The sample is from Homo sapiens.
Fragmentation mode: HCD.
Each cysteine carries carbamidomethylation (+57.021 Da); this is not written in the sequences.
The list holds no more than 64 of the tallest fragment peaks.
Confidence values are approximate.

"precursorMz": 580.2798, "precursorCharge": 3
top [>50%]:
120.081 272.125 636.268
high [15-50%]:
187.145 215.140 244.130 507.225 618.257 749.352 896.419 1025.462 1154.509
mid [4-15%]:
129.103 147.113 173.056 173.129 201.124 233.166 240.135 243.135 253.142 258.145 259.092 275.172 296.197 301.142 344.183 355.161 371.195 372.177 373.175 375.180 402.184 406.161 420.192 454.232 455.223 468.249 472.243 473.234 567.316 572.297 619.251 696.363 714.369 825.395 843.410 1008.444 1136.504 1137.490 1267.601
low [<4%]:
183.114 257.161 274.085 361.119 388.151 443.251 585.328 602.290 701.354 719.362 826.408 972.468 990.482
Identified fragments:
  147.113 y1 +K
  507.225 y4 +ACQ[+0.9840]
  636.268 y5 +E
  749.352 y6 +L
  375.180 y6²⁺
  896.419 y7 +F
  1025.462 y8 +E
  1154.509 y9 +E
  1267.601 y10 +I
  173.056 b2 +DG
  272.125 b3 +V
  371.195 b4 +V
  472.243 b5 +T
  585.328 b6 +I
  714.369 b7 +E
  843.410 b8 +E
  990.482 b9 +F
  129.103 y1-H2O
  258.145 y2-H2O
  618.257 y5-H2O
  1008.444 y8-NH3
  1136.504 y9-H2O
  1137.490 y9-NH3
  454.232 b5-H2O
  567.316 b6-H2O
  696.363 b7-H2O
  825.395 b8-H2O
  972.468 b9-H2O
  244.130 a3
  173.129 internal VT-CO
  183.114 internal VT-H2O
  187.145 internal TI-CO
  201.124 internal VT
  215.140 internal TI
  243.135 internal IE
  259.092 internal EE
  344.183 internal TIE
  361.119 internal EAC
  372.177 internal IEE
  388.151 internal EEF-H2O
  406.161 internal EEF
  443.251 internal VTIE
  120.081 imm(F)
ID: DGVVTIEEFLEACQ[+0.9840]K
Certainty: high, 99%
Chemical formula: C75H119N17O28S; Monoisotopic mass: 1737.8131 Da; Error: +2.6 ppm; Bonds covered: 11 of 14; Source protein: Calsenilin (KCNIP3, Q9Y2W7); Species: Homo sapiens; Precursor neutral mass: 1737.818 Da